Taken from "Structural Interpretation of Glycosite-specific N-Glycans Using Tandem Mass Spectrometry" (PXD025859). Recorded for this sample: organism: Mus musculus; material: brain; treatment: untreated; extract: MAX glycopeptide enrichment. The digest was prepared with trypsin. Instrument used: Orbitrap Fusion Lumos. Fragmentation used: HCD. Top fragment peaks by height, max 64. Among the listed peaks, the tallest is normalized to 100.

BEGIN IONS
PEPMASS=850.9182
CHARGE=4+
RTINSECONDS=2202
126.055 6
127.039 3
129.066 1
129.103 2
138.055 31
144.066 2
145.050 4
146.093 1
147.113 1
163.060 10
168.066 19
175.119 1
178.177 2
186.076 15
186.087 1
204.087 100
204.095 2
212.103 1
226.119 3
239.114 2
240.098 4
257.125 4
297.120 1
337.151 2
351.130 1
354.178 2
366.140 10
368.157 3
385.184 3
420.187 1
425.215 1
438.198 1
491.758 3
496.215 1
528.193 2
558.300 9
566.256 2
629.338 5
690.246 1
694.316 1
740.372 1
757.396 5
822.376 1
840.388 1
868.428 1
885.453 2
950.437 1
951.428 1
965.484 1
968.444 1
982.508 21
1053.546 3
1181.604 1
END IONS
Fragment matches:
y1 175.119
b2 226.119
b3-NH3 337.151
b3 354.178
internal QQQ 385.184
internal QQAP 425.215
b4-NH3 438.198
y9²⁺ 491.758
y5 558.300
b5-NH3 566.256
y6 629.338
b6-NH3 694.316
y7 757.396
b7-H2O 822.376
b7 840.388
y8-NH3 868.428
y8 885.453
b8-H2O 950.437
y9-NH3 965.484
b8 968.444
y9 982.508
y10 1053.546
y11 1181.604
Leading candidate: QPQTQQQ(+0.98)QQQQQQQQGLGQQAPQQAPSQAR (less likely); QPQTQQ(+0.98)QQQQQQQQQGLGQQAPQQAPSQAR (less likely); QPQTQ(+0.98)QQQQQQQQQQGLGQQAPQQAPSQAR (less likely)
The fragments leave the site open.